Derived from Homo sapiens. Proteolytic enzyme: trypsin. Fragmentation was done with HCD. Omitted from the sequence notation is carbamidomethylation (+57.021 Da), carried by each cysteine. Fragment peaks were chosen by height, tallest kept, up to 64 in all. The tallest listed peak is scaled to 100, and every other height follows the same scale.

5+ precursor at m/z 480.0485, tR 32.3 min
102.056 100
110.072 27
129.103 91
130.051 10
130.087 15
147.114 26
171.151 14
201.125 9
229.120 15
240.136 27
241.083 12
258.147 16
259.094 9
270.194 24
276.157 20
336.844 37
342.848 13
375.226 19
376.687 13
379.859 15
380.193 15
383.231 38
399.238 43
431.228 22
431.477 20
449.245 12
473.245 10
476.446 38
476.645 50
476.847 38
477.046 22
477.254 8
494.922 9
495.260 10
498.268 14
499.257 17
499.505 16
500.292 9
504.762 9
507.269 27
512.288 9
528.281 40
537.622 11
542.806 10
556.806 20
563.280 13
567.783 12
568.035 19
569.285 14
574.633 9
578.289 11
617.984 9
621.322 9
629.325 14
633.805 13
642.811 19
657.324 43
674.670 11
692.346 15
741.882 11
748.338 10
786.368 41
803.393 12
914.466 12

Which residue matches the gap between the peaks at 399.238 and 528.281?
The separation is 129.043, consistent with glutamate (E) at residue mass 129.043.

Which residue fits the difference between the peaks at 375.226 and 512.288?
The step is 137.062; histidine (H) has residue mass 137.059 and matches it.

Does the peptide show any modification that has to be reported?
No reportable modification.

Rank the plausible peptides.
RLEEEEKVVEEEKQEHVEK
Confidence: near certain, 99%
Other contenders: -

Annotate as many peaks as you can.
102.056 -> imm(E) | 110.072 -> imm(H) | 129.103 -> y1-H2O | 130.087 -> y1-NH3 | 147.114 -> y1 | 201.125 -> int VE-CO | 229.120 -> int VE | 241.083 -> int EE-H2O | 258.147 -> y2-H2O | 259.094 -> int EE | 270.194 -> b2 | 276.157 -> y2 | 342.848 -> y8^3 | 375.226 -> y3 | 376.687 -> y6-NH3^2 | 399.238 -> b3 | 449.245 -> y7^2 | 476.446 -> precursor-H2O^5 | 476.645 -> precursor-NH3^5 | 476.847 -> precursor-NH3^5 iso1 | 477.046 -> precursor-NH3^5 iso2 | 494.922 -> y12^3 | 495.260 -> y4-NH3 | 498.268 -> b8-H2O^2 | 504.762 -> y8-H2O^2 | 507.269 -> b8^2 | 512.288 -> y4 | 528.281 -> b4 | 537.622 -> y13^3 | 556.806 -> b9^2 | 569.285 -> y9-H2O^2 | 578.289 -> y9^2 | 621.322 -> b10^2 | 629.325 -> a5 | 633.805 -> y10-H2O^2 | 642.811 -> y10^2 | 657.324 -> b5 | 674.670 -> b16^3 | 692.346 -> y11^2 | 741.882 -> y12^2 | 786.368 -> b6 | 914.466 -> b7

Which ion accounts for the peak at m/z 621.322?
m/z 621.322: b10^2, the first 10 residues (RLEEEEKVVE), charge 2+.

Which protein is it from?
Microtubule-actin cross-linking factor 1, isoforms 1/2/3/4/5 (MACF1, Q9UPN3), residues 1412 to 1430.

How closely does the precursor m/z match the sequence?
The theoretical value, m/z 480.0446, yields a relative error of +8.1 ppm.